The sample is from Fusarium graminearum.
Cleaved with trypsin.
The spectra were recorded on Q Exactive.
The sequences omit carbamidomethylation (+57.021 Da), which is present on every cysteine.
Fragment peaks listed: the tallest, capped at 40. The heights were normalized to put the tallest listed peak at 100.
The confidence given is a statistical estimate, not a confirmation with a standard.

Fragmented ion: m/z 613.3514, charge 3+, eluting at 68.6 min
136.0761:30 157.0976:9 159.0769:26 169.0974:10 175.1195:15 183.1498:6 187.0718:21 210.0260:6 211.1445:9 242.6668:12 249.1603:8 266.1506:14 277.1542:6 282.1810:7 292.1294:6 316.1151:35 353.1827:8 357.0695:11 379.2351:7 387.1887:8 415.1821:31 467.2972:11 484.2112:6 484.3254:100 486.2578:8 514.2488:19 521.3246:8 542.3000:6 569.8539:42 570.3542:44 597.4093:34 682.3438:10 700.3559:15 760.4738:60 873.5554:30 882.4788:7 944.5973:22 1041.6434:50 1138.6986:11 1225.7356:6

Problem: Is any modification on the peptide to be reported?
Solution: Yes, list deamidation on N1.

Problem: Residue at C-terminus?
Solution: It is arginine (R).

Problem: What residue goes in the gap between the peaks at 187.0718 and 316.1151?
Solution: The match is glutamate (E): gap 129.0433, residue mass 129.0426.

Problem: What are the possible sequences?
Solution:
1. N[Deamidated]AEVVVSPPALYLPLVR [highly likely]

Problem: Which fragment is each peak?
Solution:
ion	m/z
immonium Y	136.0761
a(2)	159.0769
internal PA	169.0974
y(1)	175.1195
internal LP-CO	183.1498
b(2)	187.0718
internal LP	211.1445
y(4)++	242.6668
internal LY-CO	249.1603
internal PPA	266.1506
internal LY	277.1542
internal PAL	282.1810
b(3)	316.1151
internal SPPA	353.1827
internal PPAL	379.2351
a(4)	387.1887
b(4)	415.1821
y(4)-NH3	467.2972
y(4)	484.3254
a(5)	486.2578
b(5)	514.2488
y(9)++	521.3246
internal PPALY	542.3000
y(10)++	569.8539
y(10)++ isotope	570.3542
y(5)	597.4093
b(7)-H2O	682.3438
b(7)	700.3559
y(6)	760.4738
y(7)	873.5554
y(8)	944.5973
y(9)	1041.6434
y(10)	1138.6986
y(11)	1225.7356

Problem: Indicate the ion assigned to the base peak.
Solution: At m/z 484.3254: y(4), corresponding to the last 4 residues (PLVR), charge 1+.

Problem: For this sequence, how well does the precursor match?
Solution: The theoretical value, m/z 613.3523, yields a relative error of -1.4 ppm.

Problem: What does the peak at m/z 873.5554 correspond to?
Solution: The signal at m/z 873.5554 corresponds to y(7), namely the last 7 residues (LYLPLVR), charge 1+.